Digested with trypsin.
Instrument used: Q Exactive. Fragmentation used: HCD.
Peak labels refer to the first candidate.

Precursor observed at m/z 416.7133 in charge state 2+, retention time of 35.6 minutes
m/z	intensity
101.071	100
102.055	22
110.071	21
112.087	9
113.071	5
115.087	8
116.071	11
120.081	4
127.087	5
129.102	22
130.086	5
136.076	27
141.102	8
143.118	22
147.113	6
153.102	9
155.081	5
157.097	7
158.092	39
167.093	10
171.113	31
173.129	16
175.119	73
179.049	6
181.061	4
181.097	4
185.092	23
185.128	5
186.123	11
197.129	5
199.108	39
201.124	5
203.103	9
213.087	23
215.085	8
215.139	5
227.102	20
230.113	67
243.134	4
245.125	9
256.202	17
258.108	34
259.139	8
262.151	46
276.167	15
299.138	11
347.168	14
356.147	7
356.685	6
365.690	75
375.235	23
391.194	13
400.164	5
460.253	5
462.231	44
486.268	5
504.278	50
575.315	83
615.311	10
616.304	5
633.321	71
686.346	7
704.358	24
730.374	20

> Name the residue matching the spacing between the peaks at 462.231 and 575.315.
The observed gap, 113.084, agrees with the residue mass of leucine or isoleucine (L/I), 113.084.

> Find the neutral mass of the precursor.
In daltons, 831.412, from (m/z − 1.00728) × 2.

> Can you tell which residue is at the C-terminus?
Arginine (R).

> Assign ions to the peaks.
{"y1+ +R": 175.119, "y2+ +S": 262.151, "y3+ +E": 391.194, "y4+ +A": 462.231, "y5+ +L": 575.315, "y6+ +E": 704.358, "b2+ +[+57.0215]-AE": 258.108, "y1-NH3+": 158.092, "y2-NH3+": 245.125, "y6-H2O+": 686.346, "a1+": 101.071, "a2+": 230.113, "int LA": 185.128, "int EL-CO": 215.139, "int EL": 243.134, "E immonium": 102.055, "R-NH3 immonium": 112.087}

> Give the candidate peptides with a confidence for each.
{"[+57.0215]-AELAESR": "high"}
Further peaks fit a co-eluting peptide: TPEEVTR (2+), giving b2+ 199.108, y2+ 276.167, y3+ 375.235, y4+ 504.278, y5+ 633.321, y6+ 730.374